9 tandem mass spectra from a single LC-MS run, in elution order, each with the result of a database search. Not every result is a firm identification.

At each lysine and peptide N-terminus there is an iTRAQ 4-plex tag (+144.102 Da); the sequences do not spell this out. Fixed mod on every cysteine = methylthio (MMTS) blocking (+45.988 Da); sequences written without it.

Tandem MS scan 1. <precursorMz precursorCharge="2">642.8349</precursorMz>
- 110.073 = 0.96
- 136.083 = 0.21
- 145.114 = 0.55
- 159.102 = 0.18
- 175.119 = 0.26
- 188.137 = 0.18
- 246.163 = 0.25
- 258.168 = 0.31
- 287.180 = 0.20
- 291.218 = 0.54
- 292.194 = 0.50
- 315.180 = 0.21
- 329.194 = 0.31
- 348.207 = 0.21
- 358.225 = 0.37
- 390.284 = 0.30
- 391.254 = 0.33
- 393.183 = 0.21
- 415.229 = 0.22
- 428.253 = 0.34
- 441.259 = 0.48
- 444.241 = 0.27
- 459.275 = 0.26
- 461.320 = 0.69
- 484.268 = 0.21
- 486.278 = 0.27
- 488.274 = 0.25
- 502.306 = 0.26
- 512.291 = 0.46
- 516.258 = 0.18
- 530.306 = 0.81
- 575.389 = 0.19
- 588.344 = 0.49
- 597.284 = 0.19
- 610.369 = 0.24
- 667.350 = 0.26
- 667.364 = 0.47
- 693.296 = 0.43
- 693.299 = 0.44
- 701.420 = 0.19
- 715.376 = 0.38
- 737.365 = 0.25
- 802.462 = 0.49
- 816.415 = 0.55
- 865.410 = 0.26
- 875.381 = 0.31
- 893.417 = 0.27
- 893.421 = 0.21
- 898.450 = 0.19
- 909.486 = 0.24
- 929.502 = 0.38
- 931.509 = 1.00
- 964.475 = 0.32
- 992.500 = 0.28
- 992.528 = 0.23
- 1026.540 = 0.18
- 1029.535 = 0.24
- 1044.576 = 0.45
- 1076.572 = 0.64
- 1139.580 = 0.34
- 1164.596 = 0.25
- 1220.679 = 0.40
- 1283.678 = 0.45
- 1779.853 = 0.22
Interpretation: none found

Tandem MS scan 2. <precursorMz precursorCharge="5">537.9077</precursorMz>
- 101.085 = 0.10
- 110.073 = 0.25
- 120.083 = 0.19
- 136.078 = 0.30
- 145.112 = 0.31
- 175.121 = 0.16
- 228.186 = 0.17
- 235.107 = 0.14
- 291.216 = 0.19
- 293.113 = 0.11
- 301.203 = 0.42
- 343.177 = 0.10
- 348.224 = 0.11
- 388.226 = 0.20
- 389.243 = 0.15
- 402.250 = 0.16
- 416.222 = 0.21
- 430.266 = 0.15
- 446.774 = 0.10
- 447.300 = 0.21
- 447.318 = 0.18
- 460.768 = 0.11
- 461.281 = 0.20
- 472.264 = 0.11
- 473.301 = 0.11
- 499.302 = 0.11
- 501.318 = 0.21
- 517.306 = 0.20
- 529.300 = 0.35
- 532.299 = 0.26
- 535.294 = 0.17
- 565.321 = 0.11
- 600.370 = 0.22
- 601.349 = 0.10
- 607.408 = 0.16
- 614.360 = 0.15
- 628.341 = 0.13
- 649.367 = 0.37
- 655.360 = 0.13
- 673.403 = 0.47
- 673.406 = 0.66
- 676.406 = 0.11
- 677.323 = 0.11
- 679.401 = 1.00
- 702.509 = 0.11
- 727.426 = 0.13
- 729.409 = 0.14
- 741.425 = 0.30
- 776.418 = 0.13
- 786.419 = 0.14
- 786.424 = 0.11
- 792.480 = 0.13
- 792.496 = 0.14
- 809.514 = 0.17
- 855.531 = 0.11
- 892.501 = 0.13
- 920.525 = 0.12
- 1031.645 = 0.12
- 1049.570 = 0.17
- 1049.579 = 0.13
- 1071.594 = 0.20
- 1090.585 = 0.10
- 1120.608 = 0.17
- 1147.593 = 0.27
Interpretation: VGTVSTEKNSLIAKATAFMER
Confidence in the match: tentative, 60%
Assignments: 175.12 y1 +R, 741.43 y12^2+, 301.20 b2 +VG, 402.25 b3 +T, 501.32 b4 +V, 120.08 Imm-F, 145.11 whole tag

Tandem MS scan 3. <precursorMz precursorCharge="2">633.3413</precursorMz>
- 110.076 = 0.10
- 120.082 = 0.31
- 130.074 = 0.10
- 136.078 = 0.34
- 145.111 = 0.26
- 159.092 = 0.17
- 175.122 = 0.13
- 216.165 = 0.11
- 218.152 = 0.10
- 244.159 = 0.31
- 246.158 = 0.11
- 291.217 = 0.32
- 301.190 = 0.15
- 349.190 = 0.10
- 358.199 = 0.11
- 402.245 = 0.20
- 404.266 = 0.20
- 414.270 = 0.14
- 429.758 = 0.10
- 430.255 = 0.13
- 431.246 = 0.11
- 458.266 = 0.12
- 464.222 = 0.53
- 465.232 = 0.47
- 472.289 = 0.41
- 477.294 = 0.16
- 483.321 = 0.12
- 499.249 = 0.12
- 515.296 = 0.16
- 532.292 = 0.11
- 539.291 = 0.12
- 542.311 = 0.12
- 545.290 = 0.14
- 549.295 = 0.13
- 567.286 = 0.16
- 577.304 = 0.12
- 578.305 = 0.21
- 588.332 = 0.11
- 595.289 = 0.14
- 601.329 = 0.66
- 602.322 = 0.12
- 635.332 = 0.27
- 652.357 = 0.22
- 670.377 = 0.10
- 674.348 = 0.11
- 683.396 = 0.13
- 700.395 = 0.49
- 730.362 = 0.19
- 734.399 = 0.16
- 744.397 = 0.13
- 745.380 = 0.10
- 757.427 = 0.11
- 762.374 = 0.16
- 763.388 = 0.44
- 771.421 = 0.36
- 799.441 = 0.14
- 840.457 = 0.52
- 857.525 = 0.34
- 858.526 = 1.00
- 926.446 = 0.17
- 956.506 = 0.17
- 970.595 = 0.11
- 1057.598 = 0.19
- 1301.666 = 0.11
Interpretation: no peptide assigned

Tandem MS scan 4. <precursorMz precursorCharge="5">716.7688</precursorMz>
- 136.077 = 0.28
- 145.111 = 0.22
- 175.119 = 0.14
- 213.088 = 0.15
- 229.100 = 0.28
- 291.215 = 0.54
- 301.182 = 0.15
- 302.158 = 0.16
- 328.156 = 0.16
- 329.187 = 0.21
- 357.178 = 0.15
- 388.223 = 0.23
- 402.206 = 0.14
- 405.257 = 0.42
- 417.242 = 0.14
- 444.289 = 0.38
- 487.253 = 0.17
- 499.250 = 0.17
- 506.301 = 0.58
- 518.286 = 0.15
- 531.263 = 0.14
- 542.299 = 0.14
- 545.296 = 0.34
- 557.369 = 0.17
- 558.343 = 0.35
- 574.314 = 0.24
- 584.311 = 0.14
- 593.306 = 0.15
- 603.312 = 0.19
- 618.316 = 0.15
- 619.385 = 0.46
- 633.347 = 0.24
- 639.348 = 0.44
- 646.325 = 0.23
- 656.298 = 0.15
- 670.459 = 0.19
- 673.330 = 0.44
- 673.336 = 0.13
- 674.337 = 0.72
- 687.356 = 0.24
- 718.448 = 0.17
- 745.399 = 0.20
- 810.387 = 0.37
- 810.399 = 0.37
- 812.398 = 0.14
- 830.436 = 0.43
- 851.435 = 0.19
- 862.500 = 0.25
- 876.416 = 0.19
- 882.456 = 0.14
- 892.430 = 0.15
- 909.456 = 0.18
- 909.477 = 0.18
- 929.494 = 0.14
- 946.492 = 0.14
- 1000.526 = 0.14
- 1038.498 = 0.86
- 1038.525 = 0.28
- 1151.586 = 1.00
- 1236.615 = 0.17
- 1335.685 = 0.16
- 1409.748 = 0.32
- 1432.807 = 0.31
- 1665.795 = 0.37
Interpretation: no confident match

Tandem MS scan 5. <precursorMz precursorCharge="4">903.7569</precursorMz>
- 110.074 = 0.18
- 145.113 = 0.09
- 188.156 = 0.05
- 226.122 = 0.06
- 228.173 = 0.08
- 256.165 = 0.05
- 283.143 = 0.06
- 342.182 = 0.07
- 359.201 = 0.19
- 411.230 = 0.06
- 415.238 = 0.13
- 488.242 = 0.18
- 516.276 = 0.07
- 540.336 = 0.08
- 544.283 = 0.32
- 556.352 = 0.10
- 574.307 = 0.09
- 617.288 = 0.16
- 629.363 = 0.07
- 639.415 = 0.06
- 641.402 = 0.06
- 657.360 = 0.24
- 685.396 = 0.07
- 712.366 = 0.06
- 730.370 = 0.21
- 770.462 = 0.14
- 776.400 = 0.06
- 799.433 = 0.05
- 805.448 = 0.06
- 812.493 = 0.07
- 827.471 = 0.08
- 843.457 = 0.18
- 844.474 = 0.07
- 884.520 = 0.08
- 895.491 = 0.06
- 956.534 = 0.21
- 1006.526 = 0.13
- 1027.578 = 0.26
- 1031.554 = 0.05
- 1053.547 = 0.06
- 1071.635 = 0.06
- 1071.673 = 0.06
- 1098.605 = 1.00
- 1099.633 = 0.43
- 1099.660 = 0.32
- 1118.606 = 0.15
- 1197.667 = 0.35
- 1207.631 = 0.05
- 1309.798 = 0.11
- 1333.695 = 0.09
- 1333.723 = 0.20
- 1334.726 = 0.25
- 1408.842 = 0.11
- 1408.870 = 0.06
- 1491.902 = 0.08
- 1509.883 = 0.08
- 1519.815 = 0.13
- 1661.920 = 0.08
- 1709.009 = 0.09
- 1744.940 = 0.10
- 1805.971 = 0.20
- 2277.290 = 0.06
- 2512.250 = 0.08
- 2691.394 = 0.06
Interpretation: none found

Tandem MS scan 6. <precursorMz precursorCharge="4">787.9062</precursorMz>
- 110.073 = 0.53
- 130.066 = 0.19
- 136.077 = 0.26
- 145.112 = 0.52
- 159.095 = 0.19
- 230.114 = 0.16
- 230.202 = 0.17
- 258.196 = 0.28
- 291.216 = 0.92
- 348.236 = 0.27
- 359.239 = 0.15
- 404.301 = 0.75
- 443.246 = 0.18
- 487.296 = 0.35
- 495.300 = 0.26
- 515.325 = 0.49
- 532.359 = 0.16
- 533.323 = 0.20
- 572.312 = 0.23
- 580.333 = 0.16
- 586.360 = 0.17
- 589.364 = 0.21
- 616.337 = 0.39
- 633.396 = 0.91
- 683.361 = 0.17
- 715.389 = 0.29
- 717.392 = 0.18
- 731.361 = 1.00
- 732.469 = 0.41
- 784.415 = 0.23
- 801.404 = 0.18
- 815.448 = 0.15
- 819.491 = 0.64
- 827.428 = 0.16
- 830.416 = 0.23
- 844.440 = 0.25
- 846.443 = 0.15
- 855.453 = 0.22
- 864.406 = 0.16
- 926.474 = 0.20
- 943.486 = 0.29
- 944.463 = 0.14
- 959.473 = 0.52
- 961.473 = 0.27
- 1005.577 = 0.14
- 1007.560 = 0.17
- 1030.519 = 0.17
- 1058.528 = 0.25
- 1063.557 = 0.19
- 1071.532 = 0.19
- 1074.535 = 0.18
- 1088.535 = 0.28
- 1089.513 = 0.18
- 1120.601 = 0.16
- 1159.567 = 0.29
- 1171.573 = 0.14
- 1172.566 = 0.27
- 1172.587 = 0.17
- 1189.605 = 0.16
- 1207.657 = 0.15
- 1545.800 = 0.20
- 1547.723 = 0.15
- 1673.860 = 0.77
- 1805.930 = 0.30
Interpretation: none found

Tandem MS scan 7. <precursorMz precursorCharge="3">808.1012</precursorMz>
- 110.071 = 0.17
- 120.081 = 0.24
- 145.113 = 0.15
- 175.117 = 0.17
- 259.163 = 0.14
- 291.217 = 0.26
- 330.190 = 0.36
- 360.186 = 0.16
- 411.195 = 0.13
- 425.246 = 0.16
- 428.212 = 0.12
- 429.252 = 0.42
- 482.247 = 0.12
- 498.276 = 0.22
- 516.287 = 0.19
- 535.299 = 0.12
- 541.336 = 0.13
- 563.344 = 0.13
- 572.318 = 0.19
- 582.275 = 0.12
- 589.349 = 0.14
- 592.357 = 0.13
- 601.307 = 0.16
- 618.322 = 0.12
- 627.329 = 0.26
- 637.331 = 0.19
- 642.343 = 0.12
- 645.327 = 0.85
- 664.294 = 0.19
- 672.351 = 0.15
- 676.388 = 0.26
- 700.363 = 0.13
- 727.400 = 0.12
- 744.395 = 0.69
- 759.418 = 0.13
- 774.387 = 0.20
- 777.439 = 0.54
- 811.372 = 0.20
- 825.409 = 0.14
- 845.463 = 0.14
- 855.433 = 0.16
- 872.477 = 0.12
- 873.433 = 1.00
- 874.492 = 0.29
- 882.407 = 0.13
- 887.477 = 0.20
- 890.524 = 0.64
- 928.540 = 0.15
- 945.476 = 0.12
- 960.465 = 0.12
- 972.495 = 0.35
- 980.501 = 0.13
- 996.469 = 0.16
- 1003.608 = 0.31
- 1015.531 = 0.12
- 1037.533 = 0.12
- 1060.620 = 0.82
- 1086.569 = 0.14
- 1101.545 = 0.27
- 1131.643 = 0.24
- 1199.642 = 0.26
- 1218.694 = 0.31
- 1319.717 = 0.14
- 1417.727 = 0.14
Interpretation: no confident match

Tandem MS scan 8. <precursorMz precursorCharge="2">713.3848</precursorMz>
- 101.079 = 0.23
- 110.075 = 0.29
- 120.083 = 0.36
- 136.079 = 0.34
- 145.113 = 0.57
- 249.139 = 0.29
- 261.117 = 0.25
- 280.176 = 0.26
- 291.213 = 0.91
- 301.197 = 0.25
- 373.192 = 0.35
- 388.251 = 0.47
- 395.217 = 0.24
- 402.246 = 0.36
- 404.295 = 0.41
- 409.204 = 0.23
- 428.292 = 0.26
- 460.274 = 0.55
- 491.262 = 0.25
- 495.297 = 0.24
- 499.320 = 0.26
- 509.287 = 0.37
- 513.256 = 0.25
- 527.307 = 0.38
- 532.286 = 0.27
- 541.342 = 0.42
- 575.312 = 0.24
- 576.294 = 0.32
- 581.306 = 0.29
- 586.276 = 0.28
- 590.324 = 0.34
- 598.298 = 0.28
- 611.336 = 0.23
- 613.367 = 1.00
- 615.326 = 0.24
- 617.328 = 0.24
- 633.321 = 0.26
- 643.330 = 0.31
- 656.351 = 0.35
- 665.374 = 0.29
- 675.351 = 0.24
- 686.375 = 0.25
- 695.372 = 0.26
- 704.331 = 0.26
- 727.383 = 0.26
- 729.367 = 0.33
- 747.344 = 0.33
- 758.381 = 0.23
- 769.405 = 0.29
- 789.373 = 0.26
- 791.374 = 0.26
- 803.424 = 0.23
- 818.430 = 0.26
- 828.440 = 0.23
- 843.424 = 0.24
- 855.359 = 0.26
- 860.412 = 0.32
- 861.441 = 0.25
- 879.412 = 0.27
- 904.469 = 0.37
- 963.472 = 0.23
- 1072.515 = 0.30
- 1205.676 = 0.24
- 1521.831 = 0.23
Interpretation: unassigned

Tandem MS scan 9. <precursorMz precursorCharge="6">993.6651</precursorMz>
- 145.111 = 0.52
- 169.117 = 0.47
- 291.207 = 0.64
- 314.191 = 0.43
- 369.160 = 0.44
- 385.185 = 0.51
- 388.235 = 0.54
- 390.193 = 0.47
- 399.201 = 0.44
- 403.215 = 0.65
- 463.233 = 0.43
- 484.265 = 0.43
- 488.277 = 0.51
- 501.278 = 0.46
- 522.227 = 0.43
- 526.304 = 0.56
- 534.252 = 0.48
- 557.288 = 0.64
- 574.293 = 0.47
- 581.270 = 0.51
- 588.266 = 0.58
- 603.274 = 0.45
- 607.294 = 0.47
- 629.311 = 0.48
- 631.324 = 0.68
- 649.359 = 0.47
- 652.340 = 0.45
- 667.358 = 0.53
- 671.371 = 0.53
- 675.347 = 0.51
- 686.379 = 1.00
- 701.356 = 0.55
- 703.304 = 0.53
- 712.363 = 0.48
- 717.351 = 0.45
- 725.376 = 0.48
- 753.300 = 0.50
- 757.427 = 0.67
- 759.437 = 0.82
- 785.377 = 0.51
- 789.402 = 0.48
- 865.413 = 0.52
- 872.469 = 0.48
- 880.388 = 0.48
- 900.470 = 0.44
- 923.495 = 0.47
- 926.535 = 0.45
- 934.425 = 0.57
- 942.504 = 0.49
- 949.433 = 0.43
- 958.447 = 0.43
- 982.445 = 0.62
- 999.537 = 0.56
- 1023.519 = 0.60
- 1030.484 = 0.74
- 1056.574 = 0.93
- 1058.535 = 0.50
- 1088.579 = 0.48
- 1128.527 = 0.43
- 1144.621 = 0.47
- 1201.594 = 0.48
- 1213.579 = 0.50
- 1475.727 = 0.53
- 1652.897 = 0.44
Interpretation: unknown

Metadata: The sample was taken from Acidithiobacillus ferrooxidans ATCC 53993. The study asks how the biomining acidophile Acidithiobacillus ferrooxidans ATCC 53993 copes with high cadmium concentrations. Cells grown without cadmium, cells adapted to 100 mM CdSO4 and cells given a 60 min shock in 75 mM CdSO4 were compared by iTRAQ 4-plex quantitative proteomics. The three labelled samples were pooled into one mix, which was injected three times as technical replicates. Digestion protease: trypsin. Acquired on TripleTOF 5600.